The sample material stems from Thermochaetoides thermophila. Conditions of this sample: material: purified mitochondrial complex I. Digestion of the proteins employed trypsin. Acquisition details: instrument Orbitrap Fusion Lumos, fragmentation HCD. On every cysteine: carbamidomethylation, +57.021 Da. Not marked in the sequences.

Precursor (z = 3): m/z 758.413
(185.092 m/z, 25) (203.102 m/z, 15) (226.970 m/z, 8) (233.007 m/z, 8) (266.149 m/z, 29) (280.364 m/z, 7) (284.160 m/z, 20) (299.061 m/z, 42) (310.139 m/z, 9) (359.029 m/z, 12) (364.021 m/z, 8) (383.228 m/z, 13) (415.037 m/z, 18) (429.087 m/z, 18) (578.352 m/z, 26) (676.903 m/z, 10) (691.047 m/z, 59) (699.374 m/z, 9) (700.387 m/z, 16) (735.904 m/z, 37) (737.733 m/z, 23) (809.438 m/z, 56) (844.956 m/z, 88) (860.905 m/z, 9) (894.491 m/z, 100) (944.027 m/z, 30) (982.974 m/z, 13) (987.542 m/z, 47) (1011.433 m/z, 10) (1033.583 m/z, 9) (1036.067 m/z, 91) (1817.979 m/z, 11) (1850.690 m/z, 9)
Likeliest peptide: TTPSVVAFAEDGERLVGVAAKR
Match probability: 90%
Other contenders: none in contention
PTMs: none
Calculated monoisotopic mass: 2272.2175 Da
Explained intensity: 74%
Protein: Iron-sulfur cluster biogenesis chaperone, mitochondrial (CTHT_0033740, G0S5V3)
Location: 74-95
Organism: Chaetomium thermophilum
Residues whose order the peaks leave open: E10-D11, G12-R22
Fragment ions:
- b2-H2O, 185.092
- b2, 203.102
- internal-PSV-H2O, 266.149
- internal-PSV, 284.160
- internal-PSVV, 383.228
- y11++, 578.352
- y20+++, 691.047
- y13++, 700.387
- y14++, 735.904
- y15++, 809.438
- y16++, 844.956
- y17++, 894.491
- y18++, 944.027
- y19++, 987.542
- y20++, 1036.067